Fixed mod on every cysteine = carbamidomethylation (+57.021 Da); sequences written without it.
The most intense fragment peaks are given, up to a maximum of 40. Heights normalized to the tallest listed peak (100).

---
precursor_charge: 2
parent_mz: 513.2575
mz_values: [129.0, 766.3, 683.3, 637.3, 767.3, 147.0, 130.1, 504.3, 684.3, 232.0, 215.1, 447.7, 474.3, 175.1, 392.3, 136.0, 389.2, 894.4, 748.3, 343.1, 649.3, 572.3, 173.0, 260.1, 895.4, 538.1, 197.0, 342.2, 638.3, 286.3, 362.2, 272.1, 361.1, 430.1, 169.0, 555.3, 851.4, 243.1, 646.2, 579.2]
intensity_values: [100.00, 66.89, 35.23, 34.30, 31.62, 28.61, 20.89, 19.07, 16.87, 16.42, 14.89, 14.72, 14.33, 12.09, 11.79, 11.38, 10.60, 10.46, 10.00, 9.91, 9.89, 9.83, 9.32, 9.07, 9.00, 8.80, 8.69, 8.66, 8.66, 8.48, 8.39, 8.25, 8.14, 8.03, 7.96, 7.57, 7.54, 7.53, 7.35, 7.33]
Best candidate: MKQ[Deamidated]VPT[Phospho]LK (high)
Calculated monoisotopic mass: 1024.5028 Da | Mass error: -2.3 ppm | Explained intensity: 60% | Species: Homo sapiens | Observed mass: 1024.500 Da | Residues whose order the peaks leave open: P5-L7
Fragment ions: y1 = 147.0, y4 = 538.1, y5 = 637.3, y6 = 766.3, y7 = 894.4, y7²⁺ = 447.7, b3 = 389.2, y1-H2O = 129.0, y3-H3PO4 = 343.1, a2 = 232.0, a3 = 361.1, a7 = 851.4, b2 or y2 = 260.1, b6-H2O or y6-H2O = 748.3, p-H2O²⁺ = 504.3, y5 M+1 = 638.3, y6 M+1 = 767.3

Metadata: The sample analysed here came from Homo sapiens. The study builds a network of genetic interactions of Eph receptors and ephrins in cancer and validates it by focusing on EPHB6. Proximity biotinylation (BioID) in HEK293 cells compares EPHB6-BirA*-FLAG bait against a YFP-BirA*-FLAG control to find EPHB6-proximal proteins, such as ErbB family receptors. Sample conditions: strain: HEK293 Flp-In T-REx; material: cells; extract: streptavidin pulldown (BioID). Run on Orbitrap Fusion. Fragment m/z values are accurate only to about 0.5.